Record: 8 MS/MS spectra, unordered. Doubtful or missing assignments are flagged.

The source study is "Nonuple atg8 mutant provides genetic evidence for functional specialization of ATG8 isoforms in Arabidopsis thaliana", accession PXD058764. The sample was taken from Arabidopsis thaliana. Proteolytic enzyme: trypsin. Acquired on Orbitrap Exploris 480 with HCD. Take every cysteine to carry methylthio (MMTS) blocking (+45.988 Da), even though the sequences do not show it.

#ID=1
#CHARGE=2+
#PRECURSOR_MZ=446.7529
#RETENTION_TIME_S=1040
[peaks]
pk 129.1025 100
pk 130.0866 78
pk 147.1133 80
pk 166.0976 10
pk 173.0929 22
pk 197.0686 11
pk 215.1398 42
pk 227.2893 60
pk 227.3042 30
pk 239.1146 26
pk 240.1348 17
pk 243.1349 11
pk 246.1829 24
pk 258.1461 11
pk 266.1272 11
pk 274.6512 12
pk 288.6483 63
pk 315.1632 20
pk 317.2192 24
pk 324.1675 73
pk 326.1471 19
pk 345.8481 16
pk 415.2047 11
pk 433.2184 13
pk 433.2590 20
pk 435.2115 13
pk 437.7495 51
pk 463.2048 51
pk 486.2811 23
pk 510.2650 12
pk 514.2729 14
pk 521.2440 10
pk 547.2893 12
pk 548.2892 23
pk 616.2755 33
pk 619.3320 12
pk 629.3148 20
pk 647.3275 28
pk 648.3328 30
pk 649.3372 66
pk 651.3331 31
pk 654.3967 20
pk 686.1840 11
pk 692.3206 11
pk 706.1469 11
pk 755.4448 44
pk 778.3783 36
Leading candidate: HTSHIAVK, 99%
Formula: C39H65N13O11
Precursor neutral mass: 891.491 Da
Residues whose order the peaks leave open: none
Annotated peaks: 129.1025 -> y1-H2O | 130.0866 -> y1-NH3 | 147.1133 -> y1 | 239.1146 -> b2 | 246.1829 -> y2 | 288.6483 -> b5++ | 315.1632 -> b6-H2O++ | 317.2192 -> y3 | 324.1675 -> b6++ | 326.1471 -> b3 | 435.2115 -> a4 | 437.7495 -> parent-H2O++ | 463.2048 -> b4 | 619.3320 -> a6 | 629.3148 -> b6-H2O | 647.3275 -> b6 | 654.3967 -> y6 | 755.4448 -> y7

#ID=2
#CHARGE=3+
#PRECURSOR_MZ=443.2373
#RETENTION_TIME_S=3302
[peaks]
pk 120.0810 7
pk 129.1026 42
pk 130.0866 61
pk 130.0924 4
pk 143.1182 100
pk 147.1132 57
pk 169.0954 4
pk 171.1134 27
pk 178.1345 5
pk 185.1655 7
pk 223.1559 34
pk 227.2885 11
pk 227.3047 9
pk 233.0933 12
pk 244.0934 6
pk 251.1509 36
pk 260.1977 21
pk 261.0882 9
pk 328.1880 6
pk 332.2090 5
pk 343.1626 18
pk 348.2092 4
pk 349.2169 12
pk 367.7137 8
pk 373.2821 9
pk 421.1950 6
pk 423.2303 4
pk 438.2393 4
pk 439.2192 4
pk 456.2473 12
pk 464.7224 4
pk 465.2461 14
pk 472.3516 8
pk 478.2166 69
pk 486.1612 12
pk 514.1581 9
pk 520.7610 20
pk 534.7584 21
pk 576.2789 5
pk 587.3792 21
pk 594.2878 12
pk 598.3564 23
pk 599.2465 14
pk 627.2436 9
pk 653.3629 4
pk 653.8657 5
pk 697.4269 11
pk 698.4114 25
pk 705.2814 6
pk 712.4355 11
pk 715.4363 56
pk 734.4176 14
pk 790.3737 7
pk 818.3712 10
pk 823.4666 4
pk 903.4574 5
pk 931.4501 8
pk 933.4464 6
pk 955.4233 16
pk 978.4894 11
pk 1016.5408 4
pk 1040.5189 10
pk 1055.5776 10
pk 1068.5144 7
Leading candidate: no confident match
Precursor neutral mass: 1326.690 Da

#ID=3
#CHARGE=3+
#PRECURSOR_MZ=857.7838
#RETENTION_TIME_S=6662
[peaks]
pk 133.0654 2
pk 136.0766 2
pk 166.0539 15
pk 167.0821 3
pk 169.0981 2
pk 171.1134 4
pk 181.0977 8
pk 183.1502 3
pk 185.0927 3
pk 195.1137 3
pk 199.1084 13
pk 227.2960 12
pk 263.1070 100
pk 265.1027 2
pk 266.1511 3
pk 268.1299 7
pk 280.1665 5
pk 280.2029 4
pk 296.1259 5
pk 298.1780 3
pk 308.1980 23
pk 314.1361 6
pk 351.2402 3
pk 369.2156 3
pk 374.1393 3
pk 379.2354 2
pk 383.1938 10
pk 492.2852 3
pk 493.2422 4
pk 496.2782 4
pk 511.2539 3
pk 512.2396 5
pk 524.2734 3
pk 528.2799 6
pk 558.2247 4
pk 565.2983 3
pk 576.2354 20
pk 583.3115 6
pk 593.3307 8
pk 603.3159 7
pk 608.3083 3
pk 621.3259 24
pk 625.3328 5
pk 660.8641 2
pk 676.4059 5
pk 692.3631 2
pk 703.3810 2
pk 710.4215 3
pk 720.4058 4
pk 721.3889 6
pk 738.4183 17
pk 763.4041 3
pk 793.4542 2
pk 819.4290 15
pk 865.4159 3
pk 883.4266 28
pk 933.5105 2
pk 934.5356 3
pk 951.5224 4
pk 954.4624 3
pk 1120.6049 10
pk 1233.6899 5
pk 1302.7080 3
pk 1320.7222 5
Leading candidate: IGAATNPIPVADISPTVAPPIPSEPM[Oxidation], 98%
Formula: C115H187N27O37S
Precursor neutral mass: 2570.330 Da
Residues whose order the peaks leave open: I1-G2, A3-N6, P9-V10, A11-D12, P15-V17, P19-I21, P22-E24
Annotated peaks: 166.0539 -> y1 | 167.0821 -> int(SP-H2O) | 169.0981 -> int(AP) | 171.1134 -> b2 | 185.0927 -> int(SP) | 195.1137 -> int(PP) | 199.1084 -> y2-CH4SO | 263.1070 -> y2 | 266.1511 -> int(APP) | 280.1665 -> int(ISP-H2O) | 296.1259 -> int(PSE-H2O) | 298.1780 -> int(ISP) | 308.1980 -> int(PIP) | 314.1361 -> int(PSE) | 369.2156 -> int(PTVA) | 374.1393 -> y3-H2O | 379.2354 -> int(APPI) | 383.1938 -> int(PVAD) | 492.2852 -> int(PPIPS) | 496.2782 -> int(PVADI) | 511.2539 -> b6-NH3 | 512.2396 -> y5-CH4SO | 524.2734 -> int(PIPSE) | 528.2799 -> b6 | 558.2247 -> y5-H2O | 576.2354 -> y5 | 583.3115 -> int(PVADIS) | 593.3307 -> int(PIPVAD) | 608.3083 -> b7-NH3 | 621.3259 -> int(PPIPSE) | 625.3328 -> b7 | 710.4215 -> a8 | 720.4058 -> b8-H2O | 721.3889 -> b8-NH3 | 738.4183 -> b8 | 819.4290 -> y8-CH4SO | 865.4159 -> y8-H2O | 883.4266 -> y8 | 934.5356 -> b10 | 954.4624 -> y9 | 1120.6049 -> b12 | 1233.6899 -> b13 | 1302.7080 -> b14-H2O | 1320.7222 -> b14

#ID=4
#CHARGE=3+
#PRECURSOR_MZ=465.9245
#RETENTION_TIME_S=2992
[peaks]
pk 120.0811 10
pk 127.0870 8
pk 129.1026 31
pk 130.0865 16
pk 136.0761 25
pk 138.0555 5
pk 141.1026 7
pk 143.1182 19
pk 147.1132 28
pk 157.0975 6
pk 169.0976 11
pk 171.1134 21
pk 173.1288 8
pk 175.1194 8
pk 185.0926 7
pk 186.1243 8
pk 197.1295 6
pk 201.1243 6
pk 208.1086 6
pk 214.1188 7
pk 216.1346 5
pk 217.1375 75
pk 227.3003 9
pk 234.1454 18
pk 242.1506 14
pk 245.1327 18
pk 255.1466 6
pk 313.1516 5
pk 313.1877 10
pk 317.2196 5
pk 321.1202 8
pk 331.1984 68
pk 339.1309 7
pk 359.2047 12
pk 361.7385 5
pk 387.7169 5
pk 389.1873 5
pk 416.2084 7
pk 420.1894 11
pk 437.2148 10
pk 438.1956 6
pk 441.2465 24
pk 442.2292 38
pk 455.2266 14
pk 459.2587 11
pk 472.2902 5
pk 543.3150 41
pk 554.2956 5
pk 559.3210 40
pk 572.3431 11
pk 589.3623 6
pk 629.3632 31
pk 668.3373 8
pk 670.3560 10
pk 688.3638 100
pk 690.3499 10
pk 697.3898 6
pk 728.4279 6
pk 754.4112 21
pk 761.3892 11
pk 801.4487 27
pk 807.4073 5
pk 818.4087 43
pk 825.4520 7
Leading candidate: VNGT[Dehydrated]TVNVGIQPSK, 45%; alternatively VNGTT[Dehydrated]VNVGIQPSK, 45%
Positional isomers that this scan does not fully resolve.
Precursor neutral mass: 1394.752 Da
Annotated peaks (best match): 129.1026 -> y1-H2O | 130.0865 -> y1-NH3 | 147.1132 -> y1 | 157.0975 -> y3-H2O++ | 186.1243 -> a2 | 214.1188 -> b2 | 216.1346 -> y2-H2O | 234.1454 -> y2 | 313.1516 -> int(QPS) | 313.1877 -> y3-H2O | 331.1984 -> y3 | 437.2148 -> b5-H2O | 438.1956 -> b5-NH3 | 441.2465 -> y4-H2O | 442.2292 -> y4-NH3 | 455.2266 -> b5 | 459.2587 -> y4 | 554.2956 -> b6 | 572.3431 -> y5 | 629.3632 -> y6 | 668.3373 -> b7 | 728.4279 -> y7 | 807.4073 -> b9-NH3 | 825.4520 -> y8-NH3

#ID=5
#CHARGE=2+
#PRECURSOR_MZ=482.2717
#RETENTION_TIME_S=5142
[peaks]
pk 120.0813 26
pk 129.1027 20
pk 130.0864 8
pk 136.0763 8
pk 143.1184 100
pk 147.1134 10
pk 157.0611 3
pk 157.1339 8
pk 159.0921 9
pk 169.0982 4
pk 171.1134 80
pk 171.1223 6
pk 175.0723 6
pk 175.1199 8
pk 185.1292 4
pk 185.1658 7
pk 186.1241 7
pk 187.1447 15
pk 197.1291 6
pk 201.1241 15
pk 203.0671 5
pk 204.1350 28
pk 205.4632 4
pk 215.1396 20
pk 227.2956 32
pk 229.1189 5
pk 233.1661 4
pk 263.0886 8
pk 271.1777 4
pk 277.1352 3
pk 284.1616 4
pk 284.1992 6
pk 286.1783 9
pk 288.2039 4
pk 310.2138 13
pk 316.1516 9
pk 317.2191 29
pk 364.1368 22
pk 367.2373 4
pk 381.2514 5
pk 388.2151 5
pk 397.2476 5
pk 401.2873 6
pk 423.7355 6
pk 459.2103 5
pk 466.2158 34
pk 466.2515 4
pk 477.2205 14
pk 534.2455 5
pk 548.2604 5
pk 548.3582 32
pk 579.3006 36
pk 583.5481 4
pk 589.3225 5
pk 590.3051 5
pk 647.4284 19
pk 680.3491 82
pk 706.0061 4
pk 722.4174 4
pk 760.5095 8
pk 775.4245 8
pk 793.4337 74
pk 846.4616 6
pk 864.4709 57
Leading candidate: VALTLCLGK, 95%
Formula: C42H78N10O11S2
Precursor neutral mass: 962.529 Da
Residues whose order the peaks leave open: none
Annotated peaks: 129.1027 -> y1-H2O | 130.0864 -> y1-NH3 | 143.1184 -> a2 | 147.1134 -> y1 | 157.1339 -> int(AL-CO) | 171.1134 -> b2 | 185.1292 -> int(AL) | 186.1241 -> y2-H2O | 187.1447 -> int(LT-CO) | 197.1291 -> int(LT-H2O) | 204.1350 -> y2 | 215.1396 -> int(LT) | 263.0886 -> int(LC) | 284.1992 -> b3 | 286.1783 -> int(ALT) | 317.2191 -> y3 | 364.1368 -> int(TLC) | 367.2373 -> b4-H2O | 388.2151 -> y7-H2O++ | 423.7355 -> y8-H2O++ | 466.2158 -> y4 | 477.2205 -> int(LTLC) | 579.3006 -> y5 | 680.3491 -> y6 | 775.4245 -> y7-H2O | 793.4337 -> y7 | 846.4616 -> y8-H2O | 864.4709 -> y8

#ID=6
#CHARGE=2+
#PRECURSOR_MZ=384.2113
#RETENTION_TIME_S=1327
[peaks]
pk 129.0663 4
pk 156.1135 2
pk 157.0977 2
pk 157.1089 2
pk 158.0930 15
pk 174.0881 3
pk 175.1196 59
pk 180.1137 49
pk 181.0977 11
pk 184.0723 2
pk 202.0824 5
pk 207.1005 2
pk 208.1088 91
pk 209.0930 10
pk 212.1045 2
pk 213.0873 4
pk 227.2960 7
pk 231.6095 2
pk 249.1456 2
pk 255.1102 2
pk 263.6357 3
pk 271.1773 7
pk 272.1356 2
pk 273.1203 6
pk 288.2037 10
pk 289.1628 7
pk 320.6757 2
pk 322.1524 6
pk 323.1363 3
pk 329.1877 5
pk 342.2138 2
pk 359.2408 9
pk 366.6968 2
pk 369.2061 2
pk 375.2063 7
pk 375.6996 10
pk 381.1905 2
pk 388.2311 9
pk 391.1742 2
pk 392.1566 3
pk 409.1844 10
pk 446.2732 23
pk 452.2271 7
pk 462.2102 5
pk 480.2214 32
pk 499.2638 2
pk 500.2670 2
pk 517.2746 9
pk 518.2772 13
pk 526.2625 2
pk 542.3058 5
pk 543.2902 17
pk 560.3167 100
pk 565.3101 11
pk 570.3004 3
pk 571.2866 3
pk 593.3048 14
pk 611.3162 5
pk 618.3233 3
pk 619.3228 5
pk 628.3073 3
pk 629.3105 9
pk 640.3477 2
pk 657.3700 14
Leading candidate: no peptide assigned
Precursor neutral mass: 766.408 Da

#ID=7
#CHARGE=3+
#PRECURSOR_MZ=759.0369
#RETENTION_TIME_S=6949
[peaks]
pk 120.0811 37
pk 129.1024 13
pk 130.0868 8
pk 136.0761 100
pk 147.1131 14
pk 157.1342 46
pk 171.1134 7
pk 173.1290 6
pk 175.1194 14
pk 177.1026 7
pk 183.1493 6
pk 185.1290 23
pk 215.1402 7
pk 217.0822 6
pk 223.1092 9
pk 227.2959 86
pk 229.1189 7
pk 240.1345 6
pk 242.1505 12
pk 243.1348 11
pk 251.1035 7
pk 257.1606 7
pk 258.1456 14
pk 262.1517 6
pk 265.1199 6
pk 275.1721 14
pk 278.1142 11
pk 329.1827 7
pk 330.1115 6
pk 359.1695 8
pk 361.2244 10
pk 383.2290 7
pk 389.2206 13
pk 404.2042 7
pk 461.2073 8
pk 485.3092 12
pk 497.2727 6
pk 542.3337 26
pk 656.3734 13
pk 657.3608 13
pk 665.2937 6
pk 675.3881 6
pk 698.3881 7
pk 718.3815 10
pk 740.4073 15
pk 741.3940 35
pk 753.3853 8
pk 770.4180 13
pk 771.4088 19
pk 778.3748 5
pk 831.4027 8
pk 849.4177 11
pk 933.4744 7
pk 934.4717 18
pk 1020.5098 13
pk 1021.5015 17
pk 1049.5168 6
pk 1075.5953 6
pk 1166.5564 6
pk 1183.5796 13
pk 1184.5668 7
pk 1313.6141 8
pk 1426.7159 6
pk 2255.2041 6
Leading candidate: AIGFIDTMIEYSYNN[Deamidated]GPIQK, 85%; alternatively AIGFIDTMIEYSYN[Deamidated]NGPIQK, 5%
Positional isomers that this scan does not fully resolve.
Formula: C103H155N23O33S
Precursor neutral mass: 2274.089 Da
Residues whose order the peaks leave open: A1-I2, I5-T7, P17-I18
Annotated peaks (best match): 120.0811 -> immonium F | 129.1024 -> y1-H2O | 130.0868 -> y1-NH3 | 136.0761 -> immonium Y | 147.1131 -> y1 | 157.1342 -> a2 | 171.1134 -> int(IG) | 185.1290 -> b2 | 215.1402 -> int(IE-CO) | 217.0822 -> int(DT) | 223.1092 -> int(YS-CO) | 229.1189 -> int(ID) | 242.1505 -> b3 | 243.1348 -> int(IE) | 251.1035 -> int(YS) | 257.1606 -> y2-H2O | 258.1456 -> y2-NH3 | 275.1721 -> y2 | 278.1142 -> int(YN) | 329.1827 -> y6++ | 361.2244 -> a4 | 389.2206 -> b4 | 461.2073 -> int(IDTM) | 485.3092 -> y4 | 542.3337 -> y5 | 657.3608 -> y6 | 718.3815 -> b7 | 771.4088 -> y7 | 831.4027 -> b8-H2O | 849.4177 -> b8 | 934.4717 -> y8 | 1021.5015 -> y9 | 1166.5564 -> y10-H2O | 1184.5668 -> y10 | 1313.6141 -> y11 | 1426.7159 -> y12

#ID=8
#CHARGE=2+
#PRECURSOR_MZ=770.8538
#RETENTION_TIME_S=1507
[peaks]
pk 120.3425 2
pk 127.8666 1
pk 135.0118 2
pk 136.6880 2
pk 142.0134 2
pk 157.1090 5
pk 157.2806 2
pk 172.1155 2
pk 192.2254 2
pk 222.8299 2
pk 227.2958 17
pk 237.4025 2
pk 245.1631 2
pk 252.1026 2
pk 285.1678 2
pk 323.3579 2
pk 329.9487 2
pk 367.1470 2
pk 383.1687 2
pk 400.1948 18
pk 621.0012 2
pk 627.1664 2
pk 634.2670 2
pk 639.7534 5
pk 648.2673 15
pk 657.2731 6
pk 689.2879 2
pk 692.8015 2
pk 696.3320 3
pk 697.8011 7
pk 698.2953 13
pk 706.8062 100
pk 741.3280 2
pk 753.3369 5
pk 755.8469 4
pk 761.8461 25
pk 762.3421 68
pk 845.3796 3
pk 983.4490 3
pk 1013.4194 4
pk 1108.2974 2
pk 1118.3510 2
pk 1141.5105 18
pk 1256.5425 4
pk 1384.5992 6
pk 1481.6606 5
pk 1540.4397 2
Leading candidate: RQDASSAENAGGEVK plus a sodium ion in place of a proton (+21.982 Da), site not determined, 90%
Precursor neutral mass: 1539.693 Da
Annotated peaks: 285.1678 -> b2 | 383.1687 -> b3-NH3 | 400.1948 -> b3 | 639.7534 -> b13-NH3++ | 648.2673 -> b13++ | 689.2879 -> b14-NH3++ | 692.8015 -> y14++ | 696.3320 -> y7 | 697.8011 -> b14++ | 761.8461 -> parent-H2O++ | 762.3421 -> parent-NH3++ | 845.3796 -> b8 | 983.4490 -> y10 | 1141.5105 -> y12 | 1256.5425 -> y13 | 1384.5992 -> y14